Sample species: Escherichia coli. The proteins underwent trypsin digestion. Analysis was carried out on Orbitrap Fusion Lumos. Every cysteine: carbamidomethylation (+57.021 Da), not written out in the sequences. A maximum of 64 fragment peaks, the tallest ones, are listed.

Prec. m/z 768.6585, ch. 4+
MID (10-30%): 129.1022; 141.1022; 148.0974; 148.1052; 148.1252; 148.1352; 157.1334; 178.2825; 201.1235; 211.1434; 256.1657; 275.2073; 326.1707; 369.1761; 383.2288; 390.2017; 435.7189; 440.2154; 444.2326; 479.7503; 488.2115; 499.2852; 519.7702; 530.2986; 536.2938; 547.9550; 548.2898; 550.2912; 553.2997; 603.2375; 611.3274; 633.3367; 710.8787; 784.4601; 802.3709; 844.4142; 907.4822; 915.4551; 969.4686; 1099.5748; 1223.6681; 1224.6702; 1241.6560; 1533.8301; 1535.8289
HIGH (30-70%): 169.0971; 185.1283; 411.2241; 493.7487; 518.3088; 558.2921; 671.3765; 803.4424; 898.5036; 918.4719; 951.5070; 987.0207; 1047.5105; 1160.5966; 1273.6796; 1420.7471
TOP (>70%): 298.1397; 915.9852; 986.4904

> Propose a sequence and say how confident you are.
TSNNADKLAAIAAPAEIFLLEDGIDGWKK 99%

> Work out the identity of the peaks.
275.2073 is y2 | 518.3088 is y4 | 633.3367 is y5 | 803.4424 is y7 | 918.4719 is y8 | 1047.5105 is y9 | 1160.5966 is y10 | 1273.6796 is y11 | 1420.7471 is y12 | 710.8787 is y12^2 | 1533.8301 is y13 | 915.9852 is y16^2 | 951.5070 is y17^2 | 987.0207 is y18^2 | 488.2115 is b5 | 603.2375 is b6 | 844.4142 is b8 | 915.4551 is b9 | 986.4904 is b10 | 493.7487 is b10^2 | 1099.5748 is b11 | 550.2912 is b11^2 | 1241.6560 is b13 | 129.1022 is y1-H2O | 969.4686 is b10-NH3 | 141.1022 is internal AP-CO | 157.1334 is internal LA-CO | 169.0971 is internal AP | 185.1283 is internal LA | 256.1657 is internal LAA | 298.1397 is internal PAE | 369.1761 is internal APAE | 390.2017 is internal EIF | 411.2241 is internal PAEI | 558.2921 is internal PAEIF | 671.3765 is internal PAEIFL

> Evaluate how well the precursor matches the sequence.
Calculation gives m/z 768.6567, hence an error of +2.4 ppm.